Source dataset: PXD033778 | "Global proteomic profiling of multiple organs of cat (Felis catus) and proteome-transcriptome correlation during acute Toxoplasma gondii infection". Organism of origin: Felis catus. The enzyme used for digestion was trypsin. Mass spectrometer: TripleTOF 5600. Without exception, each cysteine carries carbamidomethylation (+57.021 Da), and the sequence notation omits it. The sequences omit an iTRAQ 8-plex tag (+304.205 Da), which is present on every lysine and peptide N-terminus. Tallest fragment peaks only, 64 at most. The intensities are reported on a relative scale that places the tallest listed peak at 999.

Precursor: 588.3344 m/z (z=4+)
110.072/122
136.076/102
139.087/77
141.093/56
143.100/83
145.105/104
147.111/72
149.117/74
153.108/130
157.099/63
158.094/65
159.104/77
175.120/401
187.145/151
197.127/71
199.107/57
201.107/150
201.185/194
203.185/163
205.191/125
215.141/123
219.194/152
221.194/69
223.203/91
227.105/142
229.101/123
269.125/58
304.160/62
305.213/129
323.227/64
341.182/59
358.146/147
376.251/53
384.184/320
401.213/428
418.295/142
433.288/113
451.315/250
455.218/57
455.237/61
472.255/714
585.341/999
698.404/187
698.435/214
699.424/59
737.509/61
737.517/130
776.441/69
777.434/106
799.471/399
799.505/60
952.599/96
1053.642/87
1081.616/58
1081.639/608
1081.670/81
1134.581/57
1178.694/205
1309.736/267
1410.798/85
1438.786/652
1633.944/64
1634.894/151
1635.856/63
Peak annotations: 175.120 y1+, 304.160 y2+, 401.213 y3+, 201.107 y3++, 472.255 y4+, 585.341 y5+, 799.471 y7+, 737.517 b1+, 433.288 b2++, 952.599 b3+, 1081.639 b4+, 1178.694 b5+, 1309.736 b6+, 1438.786 b7+, 776.441 b8++, 158.094 y1-NH3+, 384.184 y3-NH3+, 455.218 y4-NH3+, 1634.894 b9-H2O+, 1635.856 b9-NH3+, 1053.642 a4+, 187.145 internal IT-CO, 197.127 internal IT-H2O, 215.141 internal IT, 229.101 internal PM, 305.213 cleaved tag
Proposed sequence: KQSEPMEITLLAPER, probability 0.99
Modifications: only the fixed ones
Formula: C89[13C]14H176N26[15N]2O31S
Calculated monoisotopic mass: 2349.3187 Da
Precursor mass error: -4.4 ppm
Cleavages seen: 13 of 14
From protein: Tenascin C (TNC, A0ABI7X4E5)
Location: 1750-1764
Taxon: Felis catus
Observed mass: 2349.308 Da